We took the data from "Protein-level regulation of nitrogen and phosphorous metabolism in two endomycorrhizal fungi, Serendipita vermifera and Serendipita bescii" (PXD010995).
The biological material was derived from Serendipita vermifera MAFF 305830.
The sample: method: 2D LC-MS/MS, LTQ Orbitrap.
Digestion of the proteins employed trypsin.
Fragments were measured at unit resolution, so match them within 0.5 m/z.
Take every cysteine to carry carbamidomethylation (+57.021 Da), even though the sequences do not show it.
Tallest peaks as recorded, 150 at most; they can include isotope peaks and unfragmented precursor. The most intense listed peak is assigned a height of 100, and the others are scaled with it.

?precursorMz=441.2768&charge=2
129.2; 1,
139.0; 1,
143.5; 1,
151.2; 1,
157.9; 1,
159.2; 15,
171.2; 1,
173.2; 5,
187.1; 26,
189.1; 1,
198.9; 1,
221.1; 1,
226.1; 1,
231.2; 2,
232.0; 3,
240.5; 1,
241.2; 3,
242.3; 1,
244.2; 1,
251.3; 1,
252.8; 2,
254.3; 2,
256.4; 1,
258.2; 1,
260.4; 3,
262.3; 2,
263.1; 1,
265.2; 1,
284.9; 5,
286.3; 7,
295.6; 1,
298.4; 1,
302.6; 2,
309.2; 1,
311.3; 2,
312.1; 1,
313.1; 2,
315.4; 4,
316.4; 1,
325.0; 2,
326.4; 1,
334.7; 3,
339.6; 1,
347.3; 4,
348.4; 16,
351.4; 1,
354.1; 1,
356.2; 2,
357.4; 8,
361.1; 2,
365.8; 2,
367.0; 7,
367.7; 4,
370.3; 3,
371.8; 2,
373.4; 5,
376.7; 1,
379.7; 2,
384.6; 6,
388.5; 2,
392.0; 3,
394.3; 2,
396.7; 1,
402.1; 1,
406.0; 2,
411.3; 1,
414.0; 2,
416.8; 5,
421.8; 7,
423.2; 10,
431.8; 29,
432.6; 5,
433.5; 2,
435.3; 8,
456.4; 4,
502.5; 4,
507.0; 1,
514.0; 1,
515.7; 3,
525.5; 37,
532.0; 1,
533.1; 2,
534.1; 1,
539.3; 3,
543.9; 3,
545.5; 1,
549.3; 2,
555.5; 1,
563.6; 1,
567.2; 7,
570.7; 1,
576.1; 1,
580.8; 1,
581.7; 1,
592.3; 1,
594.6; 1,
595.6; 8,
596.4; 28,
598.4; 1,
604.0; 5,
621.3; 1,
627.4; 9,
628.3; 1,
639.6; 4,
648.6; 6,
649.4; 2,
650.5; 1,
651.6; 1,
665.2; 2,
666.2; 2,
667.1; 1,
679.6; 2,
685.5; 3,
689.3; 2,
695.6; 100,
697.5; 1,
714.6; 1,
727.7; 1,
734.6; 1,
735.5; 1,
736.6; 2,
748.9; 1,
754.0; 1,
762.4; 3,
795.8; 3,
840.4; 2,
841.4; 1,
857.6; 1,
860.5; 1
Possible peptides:
1. SVVAPIPAK (98%)
PTMs: none
Elemental formula: C41H72N10O11
Calculated monoisotopic mass: 880.5382 Da
Intensity explained: 46%
Backbone bonds with an ion: 4 of 8
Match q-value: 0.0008
Protein match: Uncharacterized protein (M408DRAFT_24912, A0A0C2XCL8)
Residues the ladder does not order: S1-V2, P5-I6, P7-K9
Peak labels: 315.4 = y3, 525.5 = y5, 596.4 = y6, 695.6 = y7, 348.4 = y7 2+, 187.1 = b2, 286.3 = b3, 357.4 = b4, 159.2 = a2